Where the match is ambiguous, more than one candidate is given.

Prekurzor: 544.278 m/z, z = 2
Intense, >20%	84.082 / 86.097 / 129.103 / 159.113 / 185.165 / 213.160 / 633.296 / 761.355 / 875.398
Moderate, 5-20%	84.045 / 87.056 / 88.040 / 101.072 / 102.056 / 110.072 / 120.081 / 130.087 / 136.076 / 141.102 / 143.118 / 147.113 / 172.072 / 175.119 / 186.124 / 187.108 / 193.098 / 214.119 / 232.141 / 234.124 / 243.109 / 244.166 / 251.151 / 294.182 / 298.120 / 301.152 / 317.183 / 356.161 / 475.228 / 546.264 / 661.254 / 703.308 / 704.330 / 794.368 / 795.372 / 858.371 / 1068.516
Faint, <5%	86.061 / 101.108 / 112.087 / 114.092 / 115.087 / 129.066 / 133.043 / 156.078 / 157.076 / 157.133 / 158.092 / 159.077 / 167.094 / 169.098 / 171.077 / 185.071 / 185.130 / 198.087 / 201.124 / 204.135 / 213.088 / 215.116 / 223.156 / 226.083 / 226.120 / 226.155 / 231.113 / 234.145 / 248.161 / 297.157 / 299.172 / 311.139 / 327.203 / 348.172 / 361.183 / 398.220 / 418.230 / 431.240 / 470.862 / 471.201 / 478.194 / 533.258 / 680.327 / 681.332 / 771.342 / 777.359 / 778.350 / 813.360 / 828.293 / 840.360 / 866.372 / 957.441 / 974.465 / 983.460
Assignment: LVNGASANEGR, secure, 99%
Modified residues: none; Calculated mass: 1086.5418 Da; Share of listed intensity explained: 53%; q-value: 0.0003; Protein: Galectin-3-binding protein (Lgals3bp, Q07797); Residues the ladder does not order: none
Peak annotations: y1 at 175.119, y2 at 232.141, y3 at 361.183, y4 at 475.228, y5 at 546.264, y6 at 633.296, y7 at 704.330, y8 at 761.355, y9 at 875.398, y10 at 974.465, b2 at 213.160, b3 at 327.203, y1-NH3 at 158.092, y2-NH3 at 215.116, y9-NH3 at 858.371, y10-NH3 at 957.441, a2 at 185.165, int GA-CO at 101.072, int GA at 129.066, int AS at 159.077, int NG at 172.072, int VN-CO at 186.124, int VN at 214.119, int NGA at 243.109, immonium E-H2O at 84.045, immonium L/I at 86.097, immonium N at 87.056, immonium E at 102.056, immonium R-NH3 at 112.087

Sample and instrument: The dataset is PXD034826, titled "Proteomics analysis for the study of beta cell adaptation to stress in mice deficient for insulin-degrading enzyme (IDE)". Organism(s): Mus musculus. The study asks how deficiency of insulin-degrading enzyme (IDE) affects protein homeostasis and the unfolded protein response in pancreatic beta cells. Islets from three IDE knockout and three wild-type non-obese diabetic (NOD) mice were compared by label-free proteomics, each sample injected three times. Experimental condition: strain: NOD; material: pancreatic islets. The digestion used trypsin. Tandem mass spectra were obtained on timsTOF. These are deconvoluted peaks, so an ion of higher charge, the precursor included, can appear at its 1+ m/z.